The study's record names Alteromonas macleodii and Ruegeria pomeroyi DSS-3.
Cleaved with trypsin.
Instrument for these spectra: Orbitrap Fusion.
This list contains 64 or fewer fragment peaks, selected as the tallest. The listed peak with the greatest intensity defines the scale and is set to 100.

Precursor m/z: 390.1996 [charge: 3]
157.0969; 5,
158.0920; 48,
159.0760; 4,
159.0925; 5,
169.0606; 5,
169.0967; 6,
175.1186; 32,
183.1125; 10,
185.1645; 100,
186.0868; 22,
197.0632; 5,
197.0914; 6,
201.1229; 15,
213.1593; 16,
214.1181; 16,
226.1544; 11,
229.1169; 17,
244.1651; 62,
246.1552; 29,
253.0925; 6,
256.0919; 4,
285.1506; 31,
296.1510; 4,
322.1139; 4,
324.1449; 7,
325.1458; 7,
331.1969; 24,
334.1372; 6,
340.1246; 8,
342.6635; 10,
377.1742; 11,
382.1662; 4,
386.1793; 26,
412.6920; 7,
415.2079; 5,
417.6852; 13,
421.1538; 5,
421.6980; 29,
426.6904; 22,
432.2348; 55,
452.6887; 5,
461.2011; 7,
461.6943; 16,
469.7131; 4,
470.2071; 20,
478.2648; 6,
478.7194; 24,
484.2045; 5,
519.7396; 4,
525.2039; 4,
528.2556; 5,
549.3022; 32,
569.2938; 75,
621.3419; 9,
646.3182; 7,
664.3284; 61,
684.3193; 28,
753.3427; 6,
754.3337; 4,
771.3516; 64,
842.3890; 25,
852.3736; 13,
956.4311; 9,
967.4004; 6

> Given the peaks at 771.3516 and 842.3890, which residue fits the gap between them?
The residue matching the gap of 71.0374 is alanine (A), residue mass 71.0371.

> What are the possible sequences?
LVNASDHWAR - secure

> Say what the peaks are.
y1-NH3: 158.0920
internal AS: 159.0760
imm W: 159.0925
y1: 175.1186
a2: 185.1645
internal NA: 186.0868
b2: 213.1593
internal VN: 214.1181
y2: 246.1552
internal DH: 253.0925
y4(2+): 285.1506
internal HW-CO: 296.1510
internal SDH-H2O: 322.1139
internal HW: 324.1449
internal SDH: 340.1246
y5(2+): 342.6635
y6-H2O(2+): 377.1742
y6(2+): 386.1793
y7-H2O(2+): 412.6920
y3-NH3: 415.2079
y7(2+): 421.6980
y3: 432.2348
y8-H2O(2+): 469.7131
y8-NH3(2+): 470.2071
y8(2+): 478.7194
y9-NH3(2+): 519.7396
y9(2+): 528.2556
y4: 569.2938
y5: 684.3193
y6-H2O: 753.3427
y6: 771.3516
y7: 842.3890
y8: 956.4311
Likely co-fragmented peptide: IDAFSPK, charge 2, m/z 389.21; its peaks: b2 229.1169, y2 244.1651, y3 331.1969, y4 478.2648, y5 549.3022, y6 664.3284